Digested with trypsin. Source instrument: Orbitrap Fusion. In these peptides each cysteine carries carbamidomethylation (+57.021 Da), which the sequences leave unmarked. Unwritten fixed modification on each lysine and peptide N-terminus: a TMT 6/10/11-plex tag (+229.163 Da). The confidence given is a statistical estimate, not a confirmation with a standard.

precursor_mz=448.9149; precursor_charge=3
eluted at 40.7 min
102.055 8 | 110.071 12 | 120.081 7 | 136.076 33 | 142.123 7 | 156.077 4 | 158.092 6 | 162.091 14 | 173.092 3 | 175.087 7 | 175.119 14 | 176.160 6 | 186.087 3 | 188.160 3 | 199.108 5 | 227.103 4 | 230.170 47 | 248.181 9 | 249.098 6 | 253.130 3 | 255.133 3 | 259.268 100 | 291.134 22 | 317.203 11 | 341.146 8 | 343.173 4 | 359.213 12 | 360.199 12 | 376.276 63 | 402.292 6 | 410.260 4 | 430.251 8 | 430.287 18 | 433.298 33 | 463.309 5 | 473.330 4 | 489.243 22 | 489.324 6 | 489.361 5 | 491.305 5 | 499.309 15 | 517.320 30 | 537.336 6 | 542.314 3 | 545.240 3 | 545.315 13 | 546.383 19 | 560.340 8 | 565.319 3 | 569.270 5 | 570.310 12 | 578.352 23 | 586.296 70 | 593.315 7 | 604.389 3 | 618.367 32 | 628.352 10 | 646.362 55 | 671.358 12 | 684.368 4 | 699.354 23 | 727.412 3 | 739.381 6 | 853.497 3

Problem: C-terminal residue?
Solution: Arginine (R).

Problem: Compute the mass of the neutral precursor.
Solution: Take the m/z, subtract 1.00728, multiply what remains by 3, and you get 1343.723 Da.

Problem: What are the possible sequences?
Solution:
1. SLSELPENAR (firm, 99%)

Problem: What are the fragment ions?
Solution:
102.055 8 imm. E | 110.071 12 ? | 120.081 7 ? | 136.076 33 ? | 142.123 7 ? | 156.077 4 ? | 158.092 6 y(1)-NH3 | 162.091 14 ? | 173.092 3 ? | 175.087 7 ? | 175.119 14 y(1) | 176.160 6 ? | 186.087 3 ? | 188.160 3 ? | 199.108 5 ? | 227.103 4 ? | 230.170 47 tag ion | 248.181 9 ? | 249.098 6 ? | 253.130 3 ? | 255.133 3 ? | 259.268 100 ? | 291.134 22 ? | 317.203 11 b(1) | 341.146 8 internal PEN | 343.173 4 y(3)-NH3 | 359.213 12 ? | 360.199 12 y(3) | 376.276 63 ? | 402.292 6 a(2) | 410.260 4 ? | 430.251 8 ? | 430.287 18 b(2) | 433.298 33 ? | 463.309 5 ? | 473.330 4 ? | 489.243 22 y(4) | 489.324 6 a(3) | 489.361 5 ? | 491.305 5 ? | 499.309 15 b(3)-H2O | 517.320 30 b(3) | 537.336 6 ? | 542.314 3 ? | 545.240 3 ? | 545.315 13 ? | 546.383 19 ? | 560.340 8 ? | 565.319 3 ? | 569.270 5 y(5)-NH3 | 570.310 12 ? | 578.352 23 ? | 586.296 70 y(5) | 593.315 7 ? | 604.389 3 ? | 618.367 32 a(4) | 628.352 10 b(4)-H2O | 646.362 55 b(4) | 671.358 12 ? | 684.368 4 ? | 699.354 23 ? | 727.412 3 ? | 739.381 6 ? | 853.497 3 ?

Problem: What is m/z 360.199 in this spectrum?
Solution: The ion observed at m/z 360.199 is y(3). It represents the last 3 residues (NAR), charge 1+.